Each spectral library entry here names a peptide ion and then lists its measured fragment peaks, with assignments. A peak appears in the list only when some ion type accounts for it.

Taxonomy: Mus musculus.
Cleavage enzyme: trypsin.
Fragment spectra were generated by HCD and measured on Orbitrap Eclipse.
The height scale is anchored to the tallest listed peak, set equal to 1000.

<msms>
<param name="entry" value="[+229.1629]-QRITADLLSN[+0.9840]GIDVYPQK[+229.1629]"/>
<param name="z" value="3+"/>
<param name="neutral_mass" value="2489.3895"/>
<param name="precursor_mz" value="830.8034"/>
<peak_mz>136.076 226.118 229.118 230.170 286.140 301.197 358.229 376.276 401.167 457.766 487.308 497.303 504.334 514.309 570.850 601.387 605.360 610.387 614.367 671.880 700.390 700.892 764.450 814.446 814.947 863.518 897.499 914.525 978.544 1010.582 1027.609 1112.698 1140.691 1199.729 1227.724 1342.750 1399.771 1400.776 1627.881 1628.884</peak_mz>
<height>190 48 45 810 66 127 46 625 68 877 91 60 220 126 124 1000 49 56 73 217 46 60 218 188 236 42 185 426 51 70 122 68 59 39 44 111 41 47 53 60</height>
<assignment>"Imm-Y" "internal PQ" "internal DL" "intact tag" "internal N[+0.9840]GI" "y3++" "b1+" "y1+" "internal N[+0.9840]GID" "b6++" "y2-NH3+" "b2-NH3+" "y2+" "b7++" "b8++" "y3+" "b9-H2O++" "b3-NH3+" "b9++" "b10++" "b11++" "b11++ iso1" "y4+" "b13++" "b13++ iso1" "y5+" "b6-NH3+" "b6+" "y6+" "b7-NH3+" "b7+" "a8+" "b8+" "a9+" "b9+" "b10+" "b11+" "b11+ iso1" "b13+" "b13+ iso1"</assignment>
</msms>
Conf.: 0.99

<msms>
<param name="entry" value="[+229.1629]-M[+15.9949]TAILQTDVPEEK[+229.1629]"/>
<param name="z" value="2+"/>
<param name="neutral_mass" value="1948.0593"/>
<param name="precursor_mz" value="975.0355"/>
<peak_mz>230.170 376.275 377.206 414.255 485.292 505.318 549.290 598.376 662.374 711.459 731.413 830.481 839.518 945.507 1055.591</peak_mz>
<height>1000 264 42 178 384 120 72 259 30 119 366 78 44 32 79</height>
<assignment>"intact tag" "y1+" "b1+" "b2-CH4SO+" "b3-CH4SO+" "y2+" "b3+" "b4-CH4SO+" "b4+" "b5-CH4SO+" "y4+" "y5+" "b6-CH4SO+" "y6+" "b8-CH4SO+"</assignment>
</msms>
Conf.: 0.99

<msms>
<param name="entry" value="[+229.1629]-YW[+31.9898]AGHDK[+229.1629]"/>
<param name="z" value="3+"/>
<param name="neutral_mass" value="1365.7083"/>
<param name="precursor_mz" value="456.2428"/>
<peak_mz>110.071 136.076 167.093 195.087 230.170 253.093 266.125 314.684 343.195 365.238 376.275 381.152 393.233 473.292 491.302 593.291 611.302 628.361 654.343 664.329 682.339 685.382 721.350 739.360 756.419</peak_mz>
<height>934 87 70 67 1000 66 20 136 19 207 557 17 499 18 571 123 359 56 25 20 123 53 47 113 28</height>
<assignment>"Imm-H" "Imm-Y" "internal GH-CO" "internal GH" "intact tag" "internal HD" "internal AGH" "y3++" "y4++" "a1+" "y1+" "internal AGHD" "b1+" "y2-H2O+" "y2+" "b2-H2O+" "b2+" "y3+" "a3+" "b3-H2O+" "b3+" "y4+" "b4-H2O+" "b4+" "y5+"</assignment>
</msms>
Conf.: 0.90

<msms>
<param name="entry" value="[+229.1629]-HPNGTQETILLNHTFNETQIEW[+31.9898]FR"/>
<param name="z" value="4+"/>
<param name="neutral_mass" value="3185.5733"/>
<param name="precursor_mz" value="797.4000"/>
<peak_mz>110.071 120.081 175.119 187.144 212.103 215.139 230.113 230.170 239.114 252.109 269.124 289.666 305.161 318.177 322.187 339.234 359.695 367.229 368.701 423.724 432.730 497.251 522.246 538.770 540.256 578.325 635.346 669.298 718.382 736.393 782.382 910.441 1011.488 1140.530 1254.573 1401.641 1502.688</peak_mz>
<height>343 73 169 100 107 73 68 1000 68 103 82 138 76 185 262 277 174 979 75 62 71 83 50 135 108 95 96 113 123 109 108 78 134 60 127 156 145</height>
<assignment>"Imm-H" "Imm-F" "y1+" "internal TI-CO" "internal PN" "internal TI" "internal TQ" "intact tag" "internal HT" "internal NH" "internal PNG" "b3++" "y2-NH3+" "b4++" "y2+" "a1+" "b5-H2O++" "b1+" "b5++" "b6-H2O++" "b6++" "b7++" "y3-H2O+" "b8-H2O++" "y3+" "b3+" "b4+" "y4+" "b5-H2O+" "b5+" "y5+" "y6+" "y7+" "y8+" "y9+" "y10+" "y11+"</assignment>
</msms>
Conf.: 0.90